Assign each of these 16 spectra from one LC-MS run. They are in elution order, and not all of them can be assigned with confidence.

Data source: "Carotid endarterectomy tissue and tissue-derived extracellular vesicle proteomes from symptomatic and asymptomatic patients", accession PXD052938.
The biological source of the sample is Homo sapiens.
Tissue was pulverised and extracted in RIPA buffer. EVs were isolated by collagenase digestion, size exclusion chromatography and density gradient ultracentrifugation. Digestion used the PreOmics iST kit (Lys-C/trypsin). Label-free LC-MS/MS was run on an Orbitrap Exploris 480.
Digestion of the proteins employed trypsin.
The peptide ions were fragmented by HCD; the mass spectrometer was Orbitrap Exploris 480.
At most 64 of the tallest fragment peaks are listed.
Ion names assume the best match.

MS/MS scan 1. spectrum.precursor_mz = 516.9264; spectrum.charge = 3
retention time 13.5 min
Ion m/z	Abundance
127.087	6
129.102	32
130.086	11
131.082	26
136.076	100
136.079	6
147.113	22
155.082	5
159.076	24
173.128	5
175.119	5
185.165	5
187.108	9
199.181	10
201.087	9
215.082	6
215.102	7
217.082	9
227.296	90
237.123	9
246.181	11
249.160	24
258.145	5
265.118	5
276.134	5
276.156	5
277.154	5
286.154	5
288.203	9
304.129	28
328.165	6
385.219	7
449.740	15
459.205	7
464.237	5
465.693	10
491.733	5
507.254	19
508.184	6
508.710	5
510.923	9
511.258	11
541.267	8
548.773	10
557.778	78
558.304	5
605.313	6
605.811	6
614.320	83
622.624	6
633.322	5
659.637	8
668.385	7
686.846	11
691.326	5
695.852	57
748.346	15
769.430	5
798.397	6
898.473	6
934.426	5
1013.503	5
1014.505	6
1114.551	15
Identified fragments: [(147.113, "y1 +K"), (246.181, "y2 +V"), (668.385, "y5 +HRE"), (769.430, "y6 +T"), (385.219, "y6^2"), (898.473, "y7 +E"), (449.740, "y7^2"), (1013.503, "y8 +D"), (507.254, "y8^2"), (1114.551, "y9 +T"), (557.778, "y9^2"), (614.320, "y10^2 +L"), (695.852, "y11^2 +Y"), (464.237, "y11^3"), (159.076, "b2 +GT"), (129.102, "y1-18"), (130.086, "y1-17"), (548.773, "y9-18^2"), (605.313, "y10-18^2"), (605.811, "y10-17^2"), (686.846, "y11-18^2"), (304.129, "b3-18"), (131.082, "a2"), (510.923, "precursor-18^3"), (217.082, "int TD"), (237.123, "int TY-28"), (249.160, "int YL-28"), (265.118, "int TY"), (277.154, "int YL"), (459.205, "int LTDE"), (136.076, "Imm-Y"), (511.258, "precursor-18^3 isotope"), (1014.505, "y8 isotope")]
Rank 1: GTYLTDETHREVK
Confidence: confident, 99%
Alternatives: -
Calculated mass: 1547.7580 Da | Bond coverage: 9 of 12 | Protein match: Membrane cofactor protein (CD46, P15529)

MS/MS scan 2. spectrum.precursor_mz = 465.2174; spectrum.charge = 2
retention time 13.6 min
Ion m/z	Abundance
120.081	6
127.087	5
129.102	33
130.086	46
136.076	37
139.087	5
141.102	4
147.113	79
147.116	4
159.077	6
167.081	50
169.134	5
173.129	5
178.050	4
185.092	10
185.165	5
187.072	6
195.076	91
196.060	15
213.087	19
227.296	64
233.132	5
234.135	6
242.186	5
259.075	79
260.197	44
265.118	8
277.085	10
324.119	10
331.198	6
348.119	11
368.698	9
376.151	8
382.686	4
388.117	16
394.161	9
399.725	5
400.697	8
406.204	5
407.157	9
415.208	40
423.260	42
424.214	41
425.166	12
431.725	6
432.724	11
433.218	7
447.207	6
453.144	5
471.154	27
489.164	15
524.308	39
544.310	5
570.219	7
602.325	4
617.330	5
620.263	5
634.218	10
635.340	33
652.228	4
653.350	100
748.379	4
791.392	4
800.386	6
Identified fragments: [(147.113, "y1 +K"), (260.197, "y2 +L"), (423.260, "y3 +Y"), (524.308, "y4 +T"), (653.350, "y5 +E"), (800.386, "y6 +M[Oxidation]"), (400.697, "y6^2"), (277.085, "b2 +EM[Oxidation]"), (129.102, "y1-18"), (130.086, "y1-17"), (242.186, "y2-18"), (635.340, "y5-18"), (368.698, "y6-64^2"), (213.087, "b2-64"), (259.075, "b2-18"), (388.117, "b3-18"), (489.164, "b4-18"), (652.228, "b5-18"), (433.218, "precursor-64^2"), (265.118, "int TY"), (376.151, "int ETY-18"), (394.161, "int ETY"), (136.076, "Imm-Y")]
Rank 1: EM[Oxidation]ETYLK
Confidence: confident, 99%
Alternatives: -
Calculated mass: 928.4212 Da | Bond coverage: 6 of 6 | Protein match: Serine incorporator 3 (SERINC3, Q13530)

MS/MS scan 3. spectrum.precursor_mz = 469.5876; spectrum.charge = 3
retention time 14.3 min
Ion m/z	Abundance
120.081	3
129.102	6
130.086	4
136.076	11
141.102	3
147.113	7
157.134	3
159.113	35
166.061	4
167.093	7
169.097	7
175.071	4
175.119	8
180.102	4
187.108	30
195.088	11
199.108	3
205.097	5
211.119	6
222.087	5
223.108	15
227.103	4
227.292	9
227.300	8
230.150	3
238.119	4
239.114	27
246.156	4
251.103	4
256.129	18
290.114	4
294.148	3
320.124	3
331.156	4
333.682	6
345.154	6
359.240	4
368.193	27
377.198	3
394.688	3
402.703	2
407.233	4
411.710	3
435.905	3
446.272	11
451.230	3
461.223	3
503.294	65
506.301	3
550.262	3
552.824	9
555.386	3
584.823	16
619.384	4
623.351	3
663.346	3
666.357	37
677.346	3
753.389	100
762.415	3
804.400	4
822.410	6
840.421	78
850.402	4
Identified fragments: [(147.113, "y1 +K"), (294.148, "y2 +M[Oxidation]"), (407.233, "y3 +L"), (506.301, "y4 +V"), (619.384, "y5 +L"), (584.823, "y10^2"), (435.905, "y11^3 +H"), (239.114, "b2 +TH"), (345.154, "b6^2"), (394.688, "b7^2 +V"), (451.230, "b8^2 +L"), (129.102, "y1-18"), (130.086, "y1-17"), (230.150, "y2-64"), (555.386, "y5-64"), (552.824, "y10-64^2"), (211.119, "a2")]
Rank 1: THPESHVLVLM[Oxidation]K
Confidence: probable, 90%
Alternatives: -
Calculated mass: 1405.7388 Da | Bond coverage: 8 of 11 | Protein match: Lactosylceramide 4-alpha-galactosyltransferase (A4GALT, Q9NPC4)
Apparently also in the isolation window: VSSYGGTLR, 2+, precursor 470.25. Ions: y1 175.119, b2 187.108, y4 446.272, y5 503.294, y6 666.357, y7 753.389, y8 840.421

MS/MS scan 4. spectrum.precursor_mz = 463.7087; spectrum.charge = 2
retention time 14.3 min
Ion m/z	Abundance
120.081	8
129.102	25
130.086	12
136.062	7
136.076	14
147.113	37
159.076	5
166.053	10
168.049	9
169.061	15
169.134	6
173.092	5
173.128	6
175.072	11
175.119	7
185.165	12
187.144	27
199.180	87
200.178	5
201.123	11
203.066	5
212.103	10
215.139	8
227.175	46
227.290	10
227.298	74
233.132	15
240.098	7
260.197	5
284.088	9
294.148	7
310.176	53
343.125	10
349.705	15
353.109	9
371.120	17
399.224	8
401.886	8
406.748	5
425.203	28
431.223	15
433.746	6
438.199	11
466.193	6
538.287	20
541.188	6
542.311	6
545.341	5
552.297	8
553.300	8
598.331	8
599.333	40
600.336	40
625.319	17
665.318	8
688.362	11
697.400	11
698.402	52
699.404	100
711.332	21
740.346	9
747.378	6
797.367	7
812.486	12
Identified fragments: [(147.113, "y1 +K"), (310.176, "y2 +Y"), (425.203, "y3 +D"), (538.287, "y4 +L"), (625.319, "y5 +S"), (740.346, "y6 +D"), (797.367, "y7 +G"), (129.102, "y1-18"), (130.086, "y1-17"), (169.061, "b2-18"), (284.088, "b3-18"), (371.120, "b4-18"), (159.076, "a2"), (136.076, "Imm-Y")]
Rank 1: EGDSLDYK
Confidence: confident, 99%
Alternatives: -
Calculated mass: 925.4029 Da | Bond coverage: 7 of 7 | Protein match: Integrin alpha-X (ITGAX, P20702)

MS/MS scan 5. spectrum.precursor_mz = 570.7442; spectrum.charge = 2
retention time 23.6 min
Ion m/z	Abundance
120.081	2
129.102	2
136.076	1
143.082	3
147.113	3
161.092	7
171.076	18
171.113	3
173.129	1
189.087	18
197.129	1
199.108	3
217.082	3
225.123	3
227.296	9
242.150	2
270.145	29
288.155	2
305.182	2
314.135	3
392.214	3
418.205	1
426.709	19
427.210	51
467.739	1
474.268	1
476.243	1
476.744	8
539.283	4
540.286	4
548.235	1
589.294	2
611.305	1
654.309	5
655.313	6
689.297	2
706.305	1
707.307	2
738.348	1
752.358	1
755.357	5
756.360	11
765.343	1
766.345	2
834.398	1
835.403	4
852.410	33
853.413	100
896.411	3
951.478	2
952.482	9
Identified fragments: [(474.268, "y4"), (589.294, "y5 +D"), (752.358, "y6 +Y"), (896.411, "y8 +GS"), (217.082, "a2"), (136.076, "Imm-Y")]
Rank 1: DEGSYDLGER
Confidence: probable, 90%
Alternatives: -
Calculated mass: 1139.4731 Da | Bond coverage: 4 of 9 | Protein match: Syndecan-2 (SDC2, P34741)

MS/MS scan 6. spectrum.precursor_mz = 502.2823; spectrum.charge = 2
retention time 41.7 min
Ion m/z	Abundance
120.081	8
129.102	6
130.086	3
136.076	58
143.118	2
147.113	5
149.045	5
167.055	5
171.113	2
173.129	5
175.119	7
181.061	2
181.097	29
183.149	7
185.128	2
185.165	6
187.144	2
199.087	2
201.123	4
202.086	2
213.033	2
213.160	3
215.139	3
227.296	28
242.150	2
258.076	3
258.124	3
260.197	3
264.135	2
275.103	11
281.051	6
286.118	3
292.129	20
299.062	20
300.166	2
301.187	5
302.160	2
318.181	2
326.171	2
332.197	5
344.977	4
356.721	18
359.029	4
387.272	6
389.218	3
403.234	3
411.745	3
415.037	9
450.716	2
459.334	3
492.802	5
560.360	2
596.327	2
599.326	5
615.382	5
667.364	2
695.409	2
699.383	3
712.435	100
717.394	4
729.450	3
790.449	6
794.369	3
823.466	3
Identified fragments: [(175.119, "y1 +R"), (387.272, "y3 +LV"), (615.382, "y5 +ID"), (712.435, "y6 +P"), (356.721, "y6^2"), (292.129, "b2 +YQ"), (695.409, "y6-17"), (823.466, "y7-17"), (411.745, "y7-18^2"), (275.103, "b2-17"), (264.135, "a2"), (185.165, "int LV-28"), (213.160, "int LV"), (326.171, "int PID"), (136.076, "Imm-Y")]
Rank 1: YQPIDLVR
Confidence: probable, 95%
Alternatives: -
Calculated mass: 1002.5498 Da | Bond coverage: 4 of 7

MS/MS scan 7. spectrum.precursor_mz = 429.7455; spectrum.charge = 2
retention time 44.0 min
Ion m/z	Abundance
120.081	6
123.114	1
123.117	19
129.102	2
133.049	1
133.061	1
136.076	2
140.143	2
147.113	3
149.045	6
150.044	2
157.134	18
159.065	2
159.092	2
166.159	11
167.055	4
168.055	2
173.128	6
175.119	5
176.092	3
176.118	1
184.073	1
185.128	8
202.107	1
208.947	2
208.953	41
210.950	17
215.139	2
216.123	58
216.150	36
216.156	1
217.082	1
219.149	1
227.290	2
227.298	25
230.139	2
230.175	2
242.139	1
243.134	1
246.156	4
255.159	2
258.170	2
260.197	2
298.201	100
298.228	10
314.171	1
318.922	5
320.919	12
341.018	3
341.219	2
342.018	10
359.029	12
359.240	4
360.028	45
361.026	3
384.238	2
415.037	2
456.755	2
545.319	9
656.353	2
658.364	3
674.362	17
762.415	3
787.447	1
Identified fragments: [(175.119, "y1 +R"), (246.156, "y2 +A"), (359.240, "y3 +L"), (545.319, "y4 +W"), (674.362, "y5 +E"), (787.447, "y6 +L"), (185.128, "b2 +AL"), (314.171, "b3 +E"), (656.353, "y5-18"), (157.134, "a2"), (159.092, "Imm-W")]
Rank 1: ALEWLAR
Confidence: probable, 90%
Alternatives: -
Calculated mass: 857.4759 Da | Bond coverage: 6 of 6

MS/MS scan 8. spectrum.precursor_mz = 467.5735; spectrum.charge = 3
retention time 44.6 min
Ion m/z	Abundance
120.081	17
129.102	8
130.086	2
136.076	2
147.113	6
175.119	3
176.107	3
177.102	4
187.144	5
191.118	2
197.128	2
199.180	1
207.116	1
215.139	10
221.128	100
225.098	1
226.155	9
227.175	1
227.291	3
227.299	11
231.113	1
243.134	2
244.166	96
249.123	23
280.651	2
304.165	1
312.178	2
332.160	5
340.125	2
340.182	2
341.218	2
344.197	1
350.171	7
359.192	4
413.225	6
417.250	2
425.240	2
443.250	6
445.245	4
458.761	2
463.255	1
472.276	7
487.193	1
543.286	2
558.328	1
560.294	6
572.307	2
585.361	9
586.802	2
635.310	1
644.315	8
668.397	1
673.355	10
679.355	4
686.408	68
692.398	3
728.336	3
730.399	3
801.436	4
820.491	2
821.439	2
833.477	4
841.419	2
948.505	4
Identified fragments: [(175.119, "y1 +R"), (312.178, "y2 +H"), (413.225, "y3 +T"), (207.116, "y3^2"), (560.294, "y4 +F"), (280.651, "y4^2"), (730.399, "y6 +GL"), (801.436, "y7 +A"), (948.505, "y8 +F"), (543.286, "y9^2 +H"), (586.802, "y10^2 +S"), (644.315, "y11^2 +D"), (728.336, "b7"), (841.419, "b8 +L"), (635.310, "y11-18^2"), (120.081, "Imm-F")]
Rank 1: LDSHFAGLFTHR
Confidence: probable, 90%
Alternatives: -
Calculated mass: 1399.6997 Da | Bond coverage: 11 of 11 | Protein match: E3 ubiquitin-protein ligase TRIM47 (TRIM47, Q96LD4)
Apparently also in the isolation window: TFTLLDPK, 2+, precursor 467.77. Ions: y1 147.113, y2 244.166, b2 249.123, b3 350.171, y3 359.192, b4 463.255, y4 472.276, y5 585.361, y6 686.408, y7 833.477

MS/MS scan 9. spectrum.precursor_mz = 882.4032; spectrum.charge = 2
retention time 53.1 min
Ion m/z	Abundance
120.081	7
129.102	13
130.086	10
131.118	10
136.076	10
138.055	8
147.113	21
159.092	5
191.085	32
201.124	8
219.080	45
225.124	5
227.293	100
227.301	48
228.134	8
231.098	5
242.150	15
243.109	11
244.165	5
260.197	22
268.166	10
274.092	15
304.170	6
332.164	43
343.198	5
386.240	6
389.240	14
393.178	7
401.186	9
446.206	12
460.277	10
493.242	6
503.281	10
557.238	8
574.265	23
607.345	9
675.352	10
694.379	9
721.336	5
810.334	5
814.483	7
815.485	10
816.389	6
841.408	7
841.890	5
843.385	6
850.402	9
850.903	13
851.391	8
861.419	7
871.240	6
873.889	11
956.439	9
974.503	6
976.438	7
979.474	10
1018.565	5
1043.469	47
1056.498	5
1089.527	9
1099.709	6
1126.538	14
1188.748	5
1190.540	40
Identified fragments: [(147.113, "y1 +K"), (260.197, "y2 +I"), (389.240, "y3 +E"), (460.277, "y4 +A"), (607.345, "y5 +F"), (694.379, "y6 +S"), (841.408, "y7 +M[Oxidation]"), (956.439, "y8 +D"), (1043.469, "y9 +S"), (1190.540, "y10 +F"), (219.080, "b2 +M[Oxidation]A"), (332.164, "b3 +L"), (446.206, "b4 +N"), (574.265, "b5 +Q"), (721.336, "b6 +F"), (129.102, "y1-18"), (130.086, "y1-17"), (979.474, "y9-64"), (1126.538, "y10-64"), (268.166, "b3-64"), (557.238, "b5-17"), (191.085, "a2"), (304.170, "a3"), (850.402, "precursor-64^2"), (873.889, "precursor-17^2"), (228.134, "int LN"), (243.109, "int NQ"), (120.081, "Imm-F"), (850.903, "precursor-64^2 isotope")]
Rank 1: M[Oxidation]ALNQFSDM[Oxidation]SFAEIK
Confidence: confident, 99%
Alternatives: -
Calculated mass: 1762.7906 Da | Bond coverage: 13 of 14 | Protein match: Pro-cathepsin H (CTSH, P09668)

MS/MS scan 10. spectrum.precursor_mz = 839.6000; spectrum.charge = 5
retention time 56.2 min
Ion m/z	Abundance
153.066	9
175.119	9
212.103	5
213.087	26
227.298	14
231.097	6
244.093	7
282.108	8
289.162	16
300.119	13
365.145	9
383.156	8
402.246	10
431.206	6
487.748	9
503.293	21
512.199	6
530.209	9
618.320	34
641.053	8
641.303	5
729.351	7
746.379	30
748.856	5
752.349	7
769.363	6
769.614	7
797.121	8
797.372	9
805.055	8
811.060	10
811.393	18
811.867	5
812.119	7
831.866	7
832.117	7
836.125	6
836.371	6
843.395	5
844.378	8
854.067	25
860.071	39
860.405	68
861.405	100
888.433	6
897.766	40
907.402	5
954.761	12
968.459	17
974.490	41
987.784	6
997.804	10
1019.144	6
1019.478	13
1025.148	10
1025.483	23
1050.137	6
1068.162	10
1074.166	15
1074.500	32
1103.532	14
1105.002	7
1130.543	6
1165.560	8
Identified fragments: [(175.119, "y1 +R"), (289.162, "y2 +N"), (402.246, "y3 +I"), (503.293, "y4 +T"), (618.320, "y5 +D"), (746.379, "y6 +Q"), (861.405, "y7 +D"), (431.206, "y7^2"), (974.490, "y8 +I"), (487.748, "y8^2"), (1103.532, "y9 +E"), (752.349, "y13^2"), (968.459, "y17^2"), (1165.560, "b20^2"), (811.060, "b21^3 +T"), (860.071, "b22^3 +M[Oxidation]"), (897.766, "b23^3 +L"), (1074.166, "b28^3"), (729.351, "y6-17"), (843.395, "y7-18"), (844.378, "y7-17"), (213.087, "int PD"), (231.097, "int TE"), (244.093, "int DQ"), (282.108, "int PDS-18"), (300.119, "int PDS"), (530.209, "int PDSTE"), (811.393, "b21^3 isotope"), (860.405, "b22^3 isotope"), (1074.500, "b28^3 isotope")]
Rank 1: EQGLRDIASTPHELYRNDYATM[Oxidation]LPDSTEIDQDTINR
Confidence: probable, 90%
Alternatives: -
Calculated mass: 4192.9607 Da | Bond coverage: 14 of 35 | Protein match: Collagen alpha-2(VI) chain (COL6A2, P12110)

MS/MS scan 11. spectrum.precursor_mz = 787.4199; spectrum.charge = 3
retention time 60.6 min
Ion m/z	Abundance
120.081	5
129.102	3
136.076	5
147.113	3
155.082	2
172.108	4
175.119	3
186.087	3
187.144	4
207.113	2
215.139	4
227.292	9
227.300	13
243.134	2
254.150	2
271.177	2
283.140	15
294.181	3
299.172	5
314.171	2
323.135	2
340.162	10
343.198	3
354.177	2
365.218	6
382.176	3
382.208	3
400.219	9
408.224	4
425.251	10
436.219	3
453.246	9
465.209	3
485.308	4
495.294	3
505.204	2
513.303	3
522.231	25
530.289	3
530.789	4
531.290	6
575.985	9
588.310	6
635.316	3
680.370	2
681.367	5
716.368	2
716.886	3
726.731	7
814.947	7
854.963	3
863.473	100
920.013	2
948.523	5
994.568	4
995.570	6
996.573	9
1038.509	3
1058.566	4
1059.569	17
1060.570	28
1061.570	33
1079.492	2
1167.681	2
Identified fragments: [(175.119, "y1 +R"), (588.310, "y5"), (716.368, "y6 +Q"), (1038.509, "y9 +NAH"), (681.367, "y12^2 +PIL"), (716.886, "y13^2 +A"), (814.947, "y15^2 +PV"), (863.473, "y16^2 +P"), (920.013, "y17^2 +L"), (948.523, "y18^2 +G"), (726.731, "y21^3 +PGQ"), (465.209, "b5"), (522.231, "b6 +G"), (635.316, "b7 +L"), (854.963, "y16-17^2"), (505.204, "b6-17"), (155.082, "a2"), (283.140, "int PGQ"), (294.181, "int PPV"), (299.172, "int QGL"), (340.162, "int PGQG"), (354.177, "int APGQ"), (365.218, "int GLPP"), (453.246, "int PGQGL")]
Rank 1: [Gln->pyro-Glu]-QAPGQGLPPVAPILNAHQPSTQR
Confidence: probable, 90%
Alternatives: -
Calculated mass: 2359.2397 Da | Bond coverage: 11 of 22 | Protein match: Integrin alpha-7 (ITGA7, Q13683)

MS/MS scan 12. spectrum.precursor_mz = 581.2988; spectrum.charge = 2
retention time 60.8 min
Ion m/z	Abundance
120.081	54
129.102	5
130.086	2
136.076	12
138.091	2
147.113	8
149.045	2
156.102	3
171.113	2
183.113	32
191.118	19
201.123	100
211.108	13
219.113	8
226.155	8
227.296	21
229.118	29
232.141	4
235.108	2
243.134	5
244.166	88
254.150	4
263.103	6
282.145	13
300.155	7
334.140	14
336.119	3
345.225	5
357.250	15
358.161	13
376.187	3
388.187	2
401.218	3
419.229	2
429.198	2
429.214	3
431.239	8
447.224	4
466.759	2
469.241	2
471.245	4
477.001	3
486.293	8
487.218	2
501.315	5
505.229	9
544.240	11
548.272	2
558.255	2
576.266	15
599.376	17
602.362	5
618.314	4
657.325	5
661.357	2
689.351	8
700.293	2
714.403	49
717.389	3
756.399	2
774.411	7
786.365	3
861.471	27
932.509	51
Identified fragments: [(232.141, "y2 +GR"), (345.225, "y3 +L"), (501.315, "y5 +GV"), (602.362, "y6 +T"), (717.389, "y7 +D"), (774.411, "y8 +G"), (469.241, "y9^2 +Y"), (388.187, "b3 +[Gln->pyro-Glu]-QLY"), (756.399, "y8-18"), (700.293, "b7-18"), (136.076, "Imm-Y")]
Rank 1: [Gln->pyro-Glu]-QLYGDTGVLGR
Confidence: probable, 90%
Alternatives: -
Calculated mass: 1160.5826 Da | Bond coverage: 7 of 10 | Protein match: Complement component C8 gamma chain (C8G, P07360)
Apparently also in the isolation window: EVAFDLEIPK, 2+, precursor 580.81. Ions: y1 147.113, b2 229.118, y2 244.166, b3 300.155, y3 357.250, b4 447.224, y4 486.293, y5 599.376, y6 714.403, y7 861.471, y8 932.509

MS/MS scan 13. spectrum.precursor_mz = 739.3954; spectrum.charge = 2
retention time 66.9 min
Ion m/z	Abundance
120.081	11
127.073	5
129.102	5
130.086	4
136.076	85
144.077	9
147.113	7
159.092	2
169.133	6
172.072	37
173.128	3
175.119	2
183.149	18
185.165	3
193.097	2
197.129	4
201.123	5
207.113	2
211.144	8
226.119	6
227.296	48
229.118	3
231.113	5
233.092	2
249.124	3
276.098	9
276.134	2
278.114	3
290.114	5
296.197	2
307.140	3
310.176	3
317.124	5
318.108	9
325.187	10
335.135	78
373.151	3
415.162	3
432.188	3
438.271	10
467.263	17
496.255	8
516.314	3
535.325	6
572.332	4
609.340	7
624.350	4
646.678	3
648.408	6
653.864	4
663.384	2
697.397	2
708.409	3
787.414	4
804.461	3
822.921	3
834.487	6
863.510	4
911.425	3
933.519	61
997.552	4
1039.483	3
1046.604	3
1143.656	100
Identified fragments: [(147.113, "y1 +K"), (310.176, "y2 +Y"), (496.255, "y3 +W"), (609.340, "y4 +I"), (708.409, "y5 +V"), (933.519, "y7 +PQ"), (467.263, "y7^2"), (1046.604, "y8 +I"), (1143.656, "y9 +P"), (572.332, "y9^2"), (653.864, "y10^2 +Y"), (172.072, "b2 +NG"), (335.135, "b3 +Y"), (432.188, "b4 +P"), (129.102, "y1-18"), (130.086, "y1-17"), (317.124, "b3-18"), (318.108, "b3-17"), (415.162, "b4-17"), (144.077, "a2"), (307.140, "a3"), (183.149, "int PI-28"), (211.144, "int PI"), (226.119, "int PQ"), (325.187, "int PQV"), (438.271, "int IPQV"), (535.325, "int PIPQV"), (624.350, "int PQVIW"), (648.408, "int PIPQVI"), (787.414, "int PQVIWY"), (136.076, "Imm-Y"), (159.092, "Imm-W")]
Rank 1: NGYPIPQVIWYK
Confidence: confident, 99%
Alternatives: -
Calculated mass: 1476.7765 Da | Bond coverage: 9 of 11 | Protein match: Cell surface glycoprotein MUC18 (MCAM, P43121)

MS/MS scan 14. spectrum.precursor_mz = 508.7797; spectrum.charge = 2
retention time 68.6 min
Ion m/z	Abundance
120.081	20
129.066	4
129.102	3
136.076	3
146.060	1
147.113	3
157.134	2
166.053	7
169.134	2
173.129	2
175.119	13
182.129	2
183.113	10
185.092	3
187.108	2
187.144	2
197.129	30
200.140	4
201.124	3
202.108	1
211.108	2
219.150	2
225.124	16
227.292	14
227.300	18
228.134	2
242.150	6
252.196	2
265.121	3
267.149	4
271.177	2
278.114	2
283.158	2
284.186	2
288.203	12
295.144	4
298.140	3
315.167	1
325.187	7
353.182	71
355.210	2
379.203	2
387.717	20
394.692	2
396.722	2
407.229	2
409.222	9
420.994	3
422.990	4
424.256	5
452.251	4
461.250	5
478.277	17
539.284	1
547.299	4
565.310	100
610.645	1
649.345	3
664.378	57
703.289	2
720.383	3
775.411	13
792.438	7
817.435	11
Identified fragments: [(147.113, "y1 +K"), (664.378, "y5"), (792.438, "y6 +Q"), (396.722, "y6^2"), (225.124, "b2 +[Gln->pyro-Glu]-QL"), (353.182, "b3 +Q"), (129.102, "y1-18"), (775.411, "y6-17"), (197.129, "a2"), (325.187, "a3"), (120.081, "Imm-F")]
Rank 1: [Gln->pyro-Glu]-QLQNKQFK
Confidence: possible, 60%
Alternatives: -

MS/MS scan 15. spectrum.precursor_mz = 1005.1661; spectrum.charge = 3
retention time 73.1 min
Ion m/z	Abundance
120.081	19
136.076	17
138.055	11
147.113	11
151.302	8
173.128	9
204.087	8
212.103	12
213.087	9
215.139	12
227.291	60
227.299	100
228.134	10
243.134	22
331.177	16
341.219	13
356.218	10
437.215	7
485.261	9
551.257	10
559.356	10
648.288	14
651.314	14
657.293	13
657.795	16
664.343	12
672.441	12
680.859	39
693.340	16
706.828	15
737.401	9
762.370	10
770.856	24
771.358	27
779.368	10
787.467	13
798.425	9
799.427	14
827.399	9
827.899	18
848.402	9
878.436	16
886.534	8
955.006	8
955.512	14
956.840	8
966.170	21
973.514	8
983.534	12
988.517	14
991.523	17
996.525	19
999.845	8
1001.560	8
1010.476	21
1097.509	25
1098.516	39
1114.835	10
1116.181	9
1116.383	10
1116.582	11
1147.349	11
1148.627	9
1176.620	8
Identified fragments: [(559.356, "y5"), (672.441, "y6 +L"), (787.467, "y7 +D"), (886.534, "y8 +V"), (1001.560, "y9 +D"), (1148.627, "y10 +F"), (680.859, "y12^2 +PD"), (737.401, "y13^2 +I"), (1010.476, "b8"), (1097.509, "b9 +S"), (657.293, "b11^2 +SE"), (706.828, "b12^2 +V"), (770.856, "b13^2 +Q"), (827.399, "b14^2 +I"), (648.288, "b11-18^2"), (341.219, "int VQI"), (120.081, "Imm-F"), (136.076, "Imm-Y"), (657.795, "b11^2 isotope"), (771.358, "b13^2 isotope"), (827.899, "b14^2 isotope")]
Rank 1: YNRQSM[Oxidation]TLSSEVQIPDFDVDLGTILR
Confidence: probable, 90%
Alternatives: -
Calculated mass: 3012.4863 Da | Bond coverage: 12 of 25 | Protein match: Apolipoprotein B-100 (APOB, P04114)
Apparently also in the isolation window: ELLELEALSM[Oxidation]AVESTGTAK, 2+, precursor 1004.51. Ions: y1 147.113, b2 243.134, b3 356.218, b4 485.261, y7 693.340, b7 798.425

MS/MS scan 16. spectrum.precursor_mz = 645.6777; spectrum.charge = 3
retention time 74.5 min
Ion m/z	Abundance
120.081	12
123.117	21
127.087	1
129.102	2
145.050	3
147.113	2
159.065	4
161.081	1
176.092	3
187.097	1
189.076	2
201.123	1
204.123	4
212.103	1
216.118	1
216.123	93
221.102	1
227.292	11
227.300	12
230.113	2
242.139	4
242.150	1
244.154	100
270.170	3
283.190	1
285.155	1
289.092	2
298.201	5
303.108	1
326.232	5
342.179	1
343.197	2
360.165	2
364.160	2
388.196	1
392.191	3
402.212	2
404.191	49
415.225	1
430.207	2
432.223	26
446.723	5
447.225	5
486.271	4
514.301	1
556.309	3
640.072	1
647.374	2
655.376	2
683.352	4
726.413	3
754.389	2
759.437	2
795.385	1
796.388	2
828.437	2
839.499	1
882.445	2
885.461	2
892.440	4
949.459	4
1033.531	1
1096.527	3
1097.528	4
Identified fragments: [(147.113, "y1 +K"), (795.385, "y6"), (892.440, "y7 +P"), (446.723, "y7^2"), (949.459, "y8 +G"), (1096.527, "y9 +F"), (230.113, "b2 +TQ"), (343.197, "b3 +L"), (556.309, "b5 +VN"), (655.376, "b6 +V"), (726.413, "b7 +A"), (839.499, "b8 +I"), (129.102, "y1-18"), (828.437, "y7-64"), (885.461, "y8-64"), (212.103, "b2-18"), (120.081, "Imm-F"), (1097.528, "y9 isotope")]
Rank 1: TQLVNVAIFGPPWM[Oxidation]AFK
Confidence: probable, 90%
Alternatives: -
Calculated mass: 1934.0124 Da | Bond coverage: 10 of 16 | Protein match: Cell surface glycoprotein MUC18 (MCAM, P43121)